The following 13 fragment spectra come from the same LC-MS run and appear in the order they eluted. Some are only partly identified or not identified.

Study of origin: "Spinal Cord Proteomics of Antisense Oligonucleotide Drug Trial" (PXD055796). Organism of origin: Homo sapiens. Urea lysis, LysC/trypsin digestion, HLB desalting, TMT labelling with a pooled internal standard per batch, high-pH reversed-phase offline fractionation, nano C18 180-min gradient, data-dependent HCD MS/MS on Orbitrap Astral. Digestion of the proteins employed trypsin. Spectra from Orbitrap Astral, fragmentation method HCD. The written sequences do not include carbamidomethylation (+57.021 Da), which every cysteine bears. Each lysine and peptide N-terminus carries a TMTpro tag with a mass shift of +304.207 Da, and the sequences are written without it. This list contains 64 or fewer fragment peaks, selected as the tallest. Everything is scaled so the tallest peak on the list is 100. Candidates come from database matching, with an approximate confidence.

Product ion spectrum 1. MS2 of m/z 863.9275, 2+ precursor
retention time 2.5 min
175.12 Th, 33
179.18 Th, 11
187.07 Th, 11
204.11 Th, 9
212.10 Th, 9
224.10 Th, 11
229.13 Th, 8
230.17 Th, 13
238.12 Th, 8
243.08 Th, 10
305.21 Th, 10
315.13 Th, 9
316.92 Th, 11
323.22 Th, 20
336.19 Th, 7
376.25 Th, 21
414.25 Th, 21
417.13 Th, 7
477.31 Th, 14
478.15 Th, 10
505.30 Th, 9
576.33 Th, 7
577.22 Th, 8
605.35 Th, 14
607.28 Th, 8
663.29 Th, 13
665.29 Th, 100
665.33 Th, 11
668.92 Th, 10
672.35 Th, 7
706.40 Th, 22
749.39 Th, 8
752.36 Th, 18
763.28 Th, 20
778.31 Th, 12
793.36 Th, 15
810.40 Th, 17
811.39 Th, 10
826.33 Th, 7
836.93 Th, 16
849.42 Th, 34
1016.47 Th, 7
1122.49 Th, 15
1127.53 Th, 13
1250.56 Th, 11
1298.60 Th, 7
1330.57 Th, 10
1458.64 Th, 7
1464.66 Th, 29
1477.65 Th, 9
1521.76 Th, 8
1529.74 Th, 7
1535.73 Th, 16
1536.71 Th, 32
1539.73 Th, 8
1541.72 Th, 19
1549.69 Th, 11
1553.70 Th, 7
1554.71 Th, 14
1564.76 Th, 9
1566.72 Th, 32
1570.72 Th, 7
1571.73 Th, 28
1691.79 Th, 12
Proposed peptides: {"ATQTQIDAVCCR": 0.99}
PTMs: only the fixed ones; Bond coverage: 6 of 11
Assignments: y1 (175.12) | y5 (665.29) | y9 (1122.49) | y10 (1250.56) | b1 (376.25) | b2 (477.31) | b3 (605.35) | b4 (706.40) | y3-17 (478.15) | y4-17 (577.22) | y6-17 (763.28) | b11-17 (1535.73) | whole tag (305.21)

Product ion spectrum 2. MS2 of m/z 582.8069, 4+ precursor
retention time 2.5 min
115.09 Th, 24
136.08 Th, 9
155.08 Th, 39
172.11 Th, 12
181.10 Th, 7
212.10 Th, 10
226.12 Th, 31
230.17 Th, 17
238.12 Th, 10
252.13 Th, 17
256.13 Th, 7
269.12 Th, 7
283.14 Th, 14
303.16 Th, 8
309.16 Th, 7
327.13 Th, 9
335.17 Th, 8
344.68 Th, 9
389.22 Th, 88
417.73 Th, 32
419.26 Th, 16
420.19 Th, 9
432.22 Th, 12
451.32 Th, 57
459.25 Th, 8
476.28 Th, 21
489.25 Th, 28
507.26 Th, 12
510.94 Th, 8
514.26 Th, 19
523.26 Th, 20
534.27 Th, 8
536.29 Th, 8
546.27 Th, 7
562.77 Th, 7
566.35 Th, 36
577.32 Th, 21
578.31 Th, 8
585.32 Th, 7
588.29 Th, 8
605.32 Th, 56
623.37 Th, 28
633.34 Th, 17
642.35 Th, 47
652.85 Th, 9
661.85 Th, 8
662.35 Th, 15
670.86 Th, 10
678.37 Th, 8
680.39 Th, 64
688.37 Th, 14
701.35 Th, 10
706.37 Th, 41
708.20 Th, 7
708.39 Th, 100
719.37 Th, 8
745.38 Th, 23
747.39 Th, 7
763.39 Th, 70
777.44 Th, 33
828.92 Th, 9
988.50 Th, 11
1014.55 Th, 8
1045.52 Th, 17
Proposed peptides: {"NGETGPQGPPGPTGPGGDK": 0.99}
PTMs: only the fixed ones; Bond coverage: 13 of 18
Assignments: y1 (451.32) | y2 (566.35) | y3 (623.37) | y4 (680.39) | y5 (777.44) | y5^2 (389.22) | y6^2 (417.73) | y11^2 (642.35) | y12^2 (670.86) | b1 (419.26) | b2 (476.28) | b3 (605.32) | b4 (706.37) | b5 (763.39) | b7 (988.50) | b8 (1045.52) | y8-18 (1014.55) | y9-18^2 (536.29) | y11-18^2 (633.34) | y12-18^2 (661.85) | b2-17 (459.25) | b3-17 (588.29) | b5-18 (745.38) | a3 (577.32) | a4 (678.37) | GP internal (155.08) | GPG internal (212.10) | PQ internal (226.12) | TGP-18 internal (238.12) | GPP internal (252.13) | TGP internal (256.13) | GPGG internal (269.12) | GPQ internal (283.14) | GPPG internal (309.16) | PGGD internal (327.13) | PPGPTG internal (507.26) | PQGPPG internal (534.27)

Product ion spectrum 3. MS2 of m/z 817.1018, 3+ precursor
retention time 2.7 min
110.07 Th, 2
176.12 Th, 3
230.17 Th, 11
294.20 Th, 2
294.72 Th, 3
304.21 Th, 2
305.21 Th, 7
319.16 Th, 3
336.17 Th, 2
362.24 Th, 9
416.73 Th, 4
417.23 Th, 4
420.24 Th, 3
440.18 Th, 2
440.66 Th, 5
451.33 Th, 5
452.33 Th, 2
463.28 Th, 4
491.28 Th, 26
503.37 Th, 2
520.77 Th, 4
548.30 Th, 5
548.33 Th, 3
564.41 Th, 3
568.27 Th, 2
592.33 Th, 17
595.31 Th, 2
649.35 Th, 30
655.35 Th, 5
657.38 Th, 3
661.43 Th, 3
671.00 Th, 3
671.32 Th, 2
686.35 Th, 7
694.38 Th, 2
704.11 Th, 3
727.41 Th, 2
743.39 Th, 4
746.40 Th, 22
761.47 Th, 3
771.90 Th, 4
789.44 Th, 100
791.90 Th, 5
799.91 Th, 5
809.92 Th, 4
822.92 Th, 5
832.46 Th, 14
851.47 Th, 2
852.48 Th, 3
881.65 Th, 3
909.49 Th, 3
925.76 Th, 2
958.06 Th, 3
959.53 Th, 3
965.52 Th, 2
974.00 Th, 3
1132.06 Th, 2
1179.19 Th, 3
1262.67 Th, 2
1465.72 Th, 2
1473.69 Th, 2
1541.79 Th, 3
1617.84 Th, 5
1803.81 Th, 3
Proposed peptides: {"RQQDPSPGSNLGGGDDLK": 0.90}
PTMs: only the fixed ones; Bond coverage: 7 of 17
Assignments: y1 (451.33) | y2 (564.41) | y5 (851.47) | y7 (965.52) | y14 (1617.84) | b4 (832.46) | b4^2 (416.73) | b10^2 (686.35) | b12 (1541.79) | b13^2 (799.91) | y3-18 (661.43) | y5-18^2 (417.23) | y10-17 (1262.67) | b7-18^2 (548.30) | whole tag (305.21)

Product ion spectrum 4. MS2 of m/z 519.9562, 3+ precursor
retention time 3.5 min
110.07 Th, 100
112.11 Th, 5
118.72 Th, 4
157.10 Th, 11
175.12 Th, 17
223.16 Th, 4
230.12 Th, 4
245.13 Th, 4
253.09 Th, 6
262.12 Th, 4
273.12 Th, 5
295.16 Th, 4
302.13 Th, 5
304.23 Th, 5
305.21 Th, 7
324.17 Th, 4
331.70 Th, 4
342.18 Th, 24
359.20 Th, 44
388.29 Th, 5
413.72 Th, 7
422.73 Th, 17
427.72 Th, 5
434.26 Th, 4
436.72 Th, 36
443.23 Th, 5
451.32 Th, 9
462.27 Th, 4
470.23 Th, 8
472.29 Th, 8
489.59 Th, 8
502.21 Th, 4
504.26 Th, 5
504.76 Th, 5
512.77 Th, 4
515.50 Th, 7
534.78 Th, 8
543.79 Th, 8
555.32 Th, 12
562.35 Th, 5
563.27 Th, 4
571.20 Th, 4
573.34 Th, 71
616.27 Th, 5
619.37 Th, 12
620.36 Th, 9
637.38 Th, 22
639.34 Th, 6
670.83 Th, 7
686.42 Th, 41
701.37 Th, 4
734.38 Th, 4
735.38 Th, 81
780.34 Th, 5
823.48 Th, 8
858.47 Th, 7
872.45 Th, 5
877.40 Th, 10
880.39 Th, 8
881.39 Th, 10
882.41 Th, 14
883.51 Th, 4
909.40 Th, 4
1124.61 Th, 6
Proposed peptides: {"ESVDHLTIPSR": 0.99}
PTMs: only the fixed ones; Bond coverage: 8 of 10
Assignments: y1 (175.12) | y3 (359.20) | y4 (472.29) | y5 (573.34) | y6 (686.42) | y7 (823.48) | y10 (1124.61) | b1 (434.26) | b3 (620.36) | b4 (735.38) | b5 (872.45) | b5^2 (436.72) | b7^2 (543.79) | y2-17 (245.13) | y3-17 (342.18) | y5-18 (555.32) | b5-18^2 (427.72) | b7-18^2 (534.78) | DH internal (253.09) | SVD internal (302.13) | imm(H) (110.07) | whole tag (305.21)

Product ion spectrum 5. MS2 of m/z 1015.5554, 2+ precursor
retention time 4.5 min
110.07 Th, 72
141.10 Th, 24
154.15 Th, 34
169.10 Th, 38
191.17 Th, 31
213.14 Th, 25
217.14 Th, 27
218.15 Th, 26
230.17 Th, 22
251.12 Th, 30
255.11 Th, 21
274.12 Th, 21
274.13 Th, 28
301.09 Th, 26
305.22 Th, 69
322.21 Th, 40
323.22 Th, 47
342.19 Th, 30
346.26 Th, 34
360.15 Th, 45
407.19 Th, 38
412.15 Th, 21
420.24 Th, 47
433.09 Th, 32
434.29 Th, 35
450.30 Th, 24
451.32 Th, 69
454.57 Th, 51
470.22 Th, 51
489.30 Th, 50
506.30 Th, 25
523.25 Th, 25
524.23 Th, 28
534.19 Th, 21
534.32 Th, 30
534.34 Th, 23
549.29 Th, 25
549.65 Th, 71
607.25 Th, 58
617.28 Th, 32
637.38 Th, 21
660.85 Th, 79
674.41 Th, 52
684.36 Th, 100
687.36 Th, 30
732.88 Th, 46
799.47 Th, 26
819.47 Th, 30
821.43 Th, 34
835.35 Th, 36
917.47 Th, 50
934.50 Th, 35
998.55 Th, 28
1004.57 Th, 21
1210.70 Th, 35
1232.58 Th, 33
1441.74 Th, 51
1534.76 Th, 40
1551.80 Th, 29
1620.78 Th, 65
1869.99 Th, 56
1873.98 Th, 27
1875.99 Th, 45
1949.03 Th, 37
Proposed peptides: {"DREDLVPYTGEK": 0.90}
PTMs: only the fixed ones; Bond coverage: 5 of 11
Assignments: y1 (451.32) | y3 (637.38) | y6 (998.55) | y8 (1210.70) | b1 (420.24) | y1-17 (434.29) | whole tag (305.22)

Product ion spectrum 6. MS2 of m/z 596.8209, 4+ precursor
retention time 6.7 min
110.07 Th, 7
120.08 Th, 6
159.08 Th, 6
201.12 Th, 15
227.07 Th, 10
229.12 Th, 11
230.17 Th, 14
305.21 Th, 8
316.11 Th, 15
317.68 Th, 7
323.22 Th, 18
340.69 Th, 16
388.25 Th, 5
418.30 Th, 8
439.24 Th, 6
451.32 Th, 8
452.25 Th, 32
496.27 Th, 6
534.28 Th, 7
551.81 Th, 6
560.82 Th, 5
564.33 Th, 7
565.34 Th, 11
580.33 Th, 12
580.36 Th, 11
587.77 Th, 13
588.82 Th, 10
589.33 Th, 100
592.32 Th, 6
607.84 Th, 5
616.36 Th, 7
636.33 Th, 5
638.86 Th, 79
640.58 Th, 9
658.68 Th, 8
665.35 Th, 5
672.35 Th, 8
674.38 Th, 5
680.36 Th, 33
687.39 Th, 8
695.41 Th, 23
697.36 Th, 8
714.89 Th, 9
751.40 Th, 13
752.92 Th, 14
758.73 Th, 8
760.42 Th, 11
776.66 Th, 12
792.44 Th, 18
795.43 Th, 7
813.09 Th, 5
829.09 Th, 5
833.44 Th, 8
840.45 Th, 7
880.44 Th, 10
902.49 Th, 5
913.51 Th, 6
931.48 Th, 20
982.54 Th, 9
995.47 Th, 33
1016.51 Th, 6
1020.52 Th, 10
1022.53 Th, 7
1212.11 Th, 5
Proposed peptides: {"M(ox)LDAEDIVGTARPDEK": 0.99}
PTMs: oxidation on M1; Bond coverage: 12 of 15
Assignments: y1 (451.32) | y2 (580.36) | y4 (792.44) | y7^2 (560.82) | y8^2 (589.33) | y9^2 (638.86) | y10^2 (695.41) | y11^2 (752.92) | b1 (452.25) | b2 (565.34) | b3 (680.36) | b4 (751.40) | b5 (880.44) | b6 (995.47) | y7-18^2 (551.81) | y8-18^2 (580.33) | b3-64 (616.36) | b4-64 (687.39) | precursor-18^4 (592.32) | precursor^3 (795.43) | GT internal (159.08) | LD-28 internal (201.12) | LD internal (229.12) | DAE internal (316.11) | whole tag (305.21)

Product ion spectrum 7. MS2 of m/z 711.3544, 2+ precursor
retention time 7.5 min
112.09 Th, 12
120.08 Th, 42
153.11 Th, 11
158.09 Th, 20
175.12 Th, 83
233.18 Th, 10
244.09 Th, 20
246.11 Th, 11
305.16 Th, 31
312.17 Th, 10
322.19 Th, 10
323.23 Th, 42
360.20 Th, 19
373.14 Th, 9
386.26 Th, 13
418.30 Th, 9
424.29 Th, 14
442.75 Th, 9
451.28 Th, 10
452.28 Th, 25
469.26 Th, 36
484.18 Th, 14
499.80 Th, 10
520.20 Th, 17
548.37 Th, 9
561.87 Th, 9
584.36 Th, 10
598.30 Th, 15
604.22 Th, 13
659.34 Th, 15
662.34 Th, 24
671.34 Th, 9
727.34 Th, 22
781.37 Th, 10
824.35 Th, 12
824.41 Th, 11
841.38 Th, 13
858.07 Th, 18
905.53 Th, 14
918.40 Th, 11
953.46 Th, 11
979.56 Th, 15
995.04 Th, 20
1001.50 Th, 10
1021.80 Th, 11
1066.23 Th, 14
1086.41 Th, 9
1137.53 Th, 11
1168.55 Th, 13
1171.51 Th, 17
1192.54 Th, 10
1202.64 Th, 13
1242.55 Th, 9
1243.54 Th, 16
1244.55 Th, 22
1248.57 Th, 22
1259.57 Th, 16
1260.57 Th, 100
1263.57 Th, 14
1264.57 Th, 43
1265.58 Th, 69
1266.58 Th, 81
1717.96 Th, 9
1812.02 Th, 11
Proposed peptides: {"FENEEFFR": 0.99}
PTMs: only the fixed ones; Bond coverage: 7 of 7
Assignments: y1 (175.12) | y2 (322.19) | y3 (469.26) | y4 (598.30) | y5 (727.34) | y6 (841.38) | b1 (452.28) | b4 (824.41) | b5 (953.46) | y1-17 (158.09) | y2-17 (305.16) | y6-17 (824.35) | a1 (424.29) | ENE internal (373.14) | NEEF internal (520.20) | imm(R-17) (112.09) | imm(F) (120.08)

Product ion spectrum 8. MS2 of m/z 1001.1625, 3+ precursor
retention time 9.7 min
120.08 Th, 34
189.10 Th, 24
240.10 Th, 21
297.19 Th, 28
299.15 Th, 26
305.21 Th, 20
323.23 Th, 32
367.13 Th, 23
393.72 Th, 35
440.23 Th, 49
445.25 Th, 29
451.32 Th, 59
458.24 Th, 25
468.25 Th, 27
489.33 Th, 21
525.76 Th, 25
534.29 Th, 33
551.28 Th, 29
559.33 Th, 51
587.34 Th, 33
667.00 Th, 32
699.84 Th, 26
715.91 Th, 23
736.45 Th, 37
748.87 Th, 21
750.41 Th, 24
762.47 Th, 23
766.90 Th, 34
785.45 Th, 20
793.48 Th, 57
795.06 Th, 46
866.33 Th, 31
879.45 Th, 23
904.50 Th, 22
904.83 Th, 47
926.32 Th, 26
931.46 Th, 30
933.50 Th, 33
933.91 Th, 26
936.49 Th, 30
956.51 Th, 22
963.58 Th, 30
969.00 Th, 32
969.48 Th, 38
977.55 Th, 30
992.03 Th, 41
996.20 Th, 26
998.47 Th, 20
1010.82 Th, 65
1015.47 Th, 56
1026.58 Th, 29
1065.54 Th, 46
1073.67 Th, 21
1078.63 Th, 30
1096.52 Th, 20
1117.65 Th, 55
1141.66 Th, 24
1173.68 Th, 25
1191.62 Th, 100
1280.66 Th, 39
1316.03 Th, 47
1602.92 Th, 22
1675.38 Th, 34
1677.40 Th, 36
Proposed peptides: {"DMNLTGCLESGGSEEPGGIGVGEK": 0.90}
PTMs: only the fixed ones; Bond coverage: 9 of 23
Assignments: y1 (451.32) | y4 (736.45) | y5 (793.48) | y7 (963.58) | y9 (1117.65) | y9^2 (559.33) | b2 (551.28) | b5 (879.45) | b6 (936.49) | b7 (1096.52) | whole tag (305.21)

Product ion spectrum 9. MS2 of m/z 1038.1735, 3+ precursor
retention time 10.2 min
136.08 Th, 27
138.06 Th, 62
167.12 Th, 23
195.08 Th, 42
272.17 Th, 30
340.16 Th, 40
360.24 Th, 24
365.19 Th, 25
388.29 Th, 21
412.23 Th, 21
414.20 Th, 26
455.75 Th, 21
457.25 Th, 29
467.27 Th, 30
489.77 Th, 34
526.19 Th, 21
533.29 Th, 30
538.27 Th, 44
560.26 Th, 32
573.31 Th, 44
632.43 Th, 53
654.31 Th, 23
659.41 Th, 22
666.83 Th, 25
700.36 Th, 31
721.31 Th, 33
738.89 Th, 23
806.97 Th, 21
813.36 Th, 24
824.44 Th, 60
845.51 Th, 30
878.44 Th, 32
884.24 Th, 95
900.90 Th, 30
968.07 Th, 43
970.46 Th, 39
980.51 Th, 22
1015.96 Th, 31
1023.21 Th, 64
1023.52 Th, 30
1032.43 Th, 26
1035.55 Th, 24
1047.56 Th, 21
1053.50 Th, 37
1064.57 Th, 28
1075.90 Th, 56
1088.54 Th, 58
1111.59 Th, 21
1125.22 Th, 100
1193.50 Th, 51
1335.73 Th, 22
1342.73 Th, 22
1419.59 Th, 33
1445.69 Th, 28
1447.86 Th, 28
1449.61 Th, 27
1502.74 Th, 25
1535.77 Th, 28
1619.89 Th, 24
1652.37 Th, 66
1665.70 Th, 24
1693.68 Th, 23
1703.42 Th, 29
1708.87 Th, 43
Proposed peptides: {"LTLSGSDSVILGDTTTSGASDEEDGQPR": 0.60}
Assignments: y2 (272.17) | y4 (457.25) | y9 (1032.43) | y14 (1449.61) | y16 (1665.70) | b3 (632.43) | y20-17^2 (1015.96) | b6-18 (845.51) | b8-18 (1047.56)

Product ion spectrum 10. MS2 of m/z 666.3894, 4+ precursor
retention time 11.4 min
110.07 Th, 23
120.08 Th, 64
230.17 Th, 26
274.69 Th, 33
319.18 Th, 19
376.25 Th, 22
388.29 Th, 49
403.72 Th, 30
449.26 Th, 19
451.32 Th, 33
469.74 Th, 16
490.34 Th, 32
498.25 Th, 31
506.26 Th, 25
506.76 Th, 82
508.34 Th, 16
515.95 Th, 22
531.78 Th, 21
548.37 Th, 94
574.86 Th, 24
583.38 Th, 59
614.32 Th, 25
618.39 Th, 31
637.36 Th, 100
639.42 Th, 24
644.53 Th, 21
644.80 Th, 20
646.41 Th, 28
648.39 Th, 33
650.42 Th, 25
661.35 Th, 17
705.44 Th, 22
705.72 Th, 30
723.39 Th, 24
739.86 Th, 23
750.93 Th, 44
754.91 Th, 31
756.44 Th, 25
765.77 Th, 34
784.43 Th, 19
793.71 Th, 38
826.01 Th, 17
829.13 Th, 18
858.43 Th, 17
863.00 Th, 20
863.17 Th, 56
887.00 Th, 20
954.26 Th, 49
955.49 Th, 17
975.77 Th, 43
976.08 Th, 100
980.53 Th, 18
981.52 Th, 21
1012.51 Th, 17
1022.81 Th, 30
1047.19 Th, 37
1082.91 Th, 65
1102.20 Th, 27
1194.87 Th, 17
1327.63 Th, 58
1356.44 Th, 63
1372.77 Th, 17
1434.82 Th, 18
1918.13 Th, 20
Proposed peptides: {"AFNFGNGLQMLGQKPK": 0.99}
PTMs: only the fixed ones; Bond coverage: 9 of 15
Assignments: y1 (451.32) | y2 (548.37) | y2^2 (274.69) | y5^2 (583.38) | y7^2 (705.44) | y9^2 (826.01) | b1 (376.25) | b3 (637.36) | b4 (784.43) | b6 (955.49) | b7 (1012.51) | y5-17^2 (574.86) | a4 (756.44) | GQK internal (618.39) | imm(F) (120.08)

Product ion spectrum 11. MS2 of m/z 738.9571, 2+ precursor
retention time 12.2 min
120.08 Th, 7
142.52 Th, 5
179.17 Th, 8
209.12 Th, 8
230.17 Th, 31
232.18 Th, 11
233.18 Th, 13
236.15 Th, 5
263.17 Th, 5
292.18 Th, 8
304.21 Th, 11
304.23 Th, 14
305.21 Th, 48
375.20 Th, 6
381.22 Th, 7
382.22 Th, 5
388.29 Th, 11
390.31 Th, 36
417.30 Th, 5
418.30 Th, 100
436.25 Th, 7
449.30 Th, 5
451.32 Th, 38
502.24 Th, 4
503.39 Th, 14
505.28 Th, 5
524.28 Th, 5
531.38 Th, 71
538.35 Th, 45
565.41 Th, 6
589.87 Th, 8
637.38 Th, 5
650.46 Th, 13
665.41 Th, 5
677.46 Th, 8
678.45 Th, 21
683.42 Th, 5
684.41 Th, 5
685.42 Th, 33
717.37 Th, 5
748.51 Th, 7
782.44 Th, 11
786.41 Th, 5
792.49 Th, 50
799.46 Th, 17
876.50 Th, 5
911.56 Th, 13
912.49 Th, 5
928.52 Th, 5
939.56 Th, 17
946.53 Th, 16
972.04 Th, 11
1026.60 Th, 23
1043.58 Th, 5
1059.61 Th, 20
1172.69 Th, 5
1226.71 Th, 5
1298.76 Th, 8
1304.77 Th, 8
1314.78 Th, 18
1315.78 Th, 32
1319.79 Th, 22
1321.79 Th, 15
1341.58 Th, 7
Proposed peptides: {"LLFNFSK": 0.99}
PTMs: only the fixed ones; Bond coverage: 6 of 6
Assignments: y1 (451.32) | y2 (538.35) | y3 (685.42) | y4 (799.46) | y5 (946.53) | y6 (1059.61) | b1 (418.30) | b2 (531.38) | b3 (678.45) | b4 (792.49) | b5 (939.56) | b6 (1026.60) | y4-17 (782.44) | y5-18 (928.52) | a1 (390.31) | a2 (503.39) | a3 (650.46) | LFN internal (375.20) | imm(F) (120.08) | whole tag (305.21)

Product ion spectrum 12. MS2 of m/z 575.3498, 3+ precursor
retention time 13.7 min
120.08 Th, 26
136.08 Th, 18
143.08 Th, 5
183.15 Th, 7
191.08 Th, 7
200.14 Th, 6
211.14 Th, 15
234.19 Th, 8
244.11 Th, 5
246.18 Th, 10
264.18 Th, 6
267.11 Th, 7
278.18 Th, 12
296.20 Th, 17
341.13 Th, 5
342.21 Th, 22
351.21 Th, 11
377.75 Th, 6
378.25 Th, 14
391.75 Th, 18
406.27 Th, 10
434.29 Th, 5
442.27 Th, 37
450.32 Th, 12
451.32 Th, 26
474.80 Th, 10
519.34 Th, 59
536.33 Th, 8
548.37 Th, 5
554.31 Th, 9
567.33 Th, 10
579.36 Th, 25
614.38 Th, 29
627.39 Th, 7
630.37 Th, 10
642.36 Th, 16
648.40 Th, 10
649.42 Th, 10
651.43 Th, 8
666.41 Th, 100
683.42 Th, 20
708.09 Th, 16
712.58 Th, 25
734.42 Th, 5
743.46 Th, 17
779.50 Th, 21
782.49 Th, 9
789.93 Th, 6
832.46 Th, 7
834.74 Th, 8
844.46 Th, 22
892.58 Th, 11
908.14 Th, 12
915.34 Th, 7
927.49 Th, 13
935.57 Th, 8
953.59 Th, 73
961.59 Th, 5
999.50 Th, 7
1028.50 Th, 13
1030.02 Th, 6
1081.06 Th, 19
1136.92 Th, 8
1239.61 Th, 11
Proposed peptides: {"TIFIISMYK": 0.99}
PTMs: only the fixed ones; Bond coverage: 7 of 8
Assignments: y1 (451.32) | y2 (614.38) | y4 (832.46) | b1 (406.27) | b2 (519.34) | b3 (666.41) | b4 (779.50) | b5 (892.58) | y1-17 (434.29) | b3-18 (648.40) | b6-18 (961.59) | imm(F) (120.08) | imm(Y) (136.08)

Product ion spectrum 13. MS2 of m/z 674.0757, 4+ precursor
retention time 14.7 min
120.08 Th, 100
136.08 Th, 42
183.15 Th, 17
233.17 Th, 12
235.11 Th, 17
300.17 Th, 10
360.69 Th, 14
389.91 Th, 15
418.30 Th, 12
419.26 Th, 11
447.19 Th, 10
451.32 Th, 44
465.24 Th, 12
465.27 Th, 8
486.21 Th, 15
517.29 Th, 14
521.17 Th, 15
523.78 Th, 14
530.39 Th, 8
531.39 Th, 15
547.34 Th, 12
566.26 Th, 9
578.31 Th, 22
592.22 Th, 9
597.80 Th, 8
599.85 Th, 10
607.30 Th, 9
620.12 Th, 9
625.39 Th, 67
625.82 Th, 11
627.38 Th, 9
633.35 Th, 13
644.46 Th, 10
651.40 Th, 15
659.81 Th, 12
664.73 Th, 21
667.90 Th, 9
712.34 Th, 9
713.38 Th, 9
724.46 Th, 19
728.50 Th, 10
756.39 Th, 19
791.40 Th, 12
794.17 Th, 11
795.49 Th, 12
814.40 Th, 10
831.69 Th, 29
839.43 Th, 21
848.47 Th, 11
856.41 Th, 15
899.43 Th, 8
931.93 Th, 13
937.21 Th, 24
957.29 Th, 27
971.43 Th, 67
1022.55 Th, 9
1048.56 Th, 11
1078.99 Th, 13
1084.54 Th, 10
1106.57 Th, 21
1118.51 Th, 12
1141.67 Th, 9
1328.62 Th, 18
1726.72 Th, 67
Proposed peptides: {"GSEYDDFLDEFM(ox)EAVSSK": 0.90}
PTMs: oxidation on M12; Bond coverage: 8 of 17
Assignments: y1 (451.32) | y3 (625.39) | y4 (724.46) | y5 (795.49) | b3 (578.31) | b5 (856.41) | b6 (971.43) | b7 (1118.51) | imm(F) (120.08) | imm(Y) (136.08)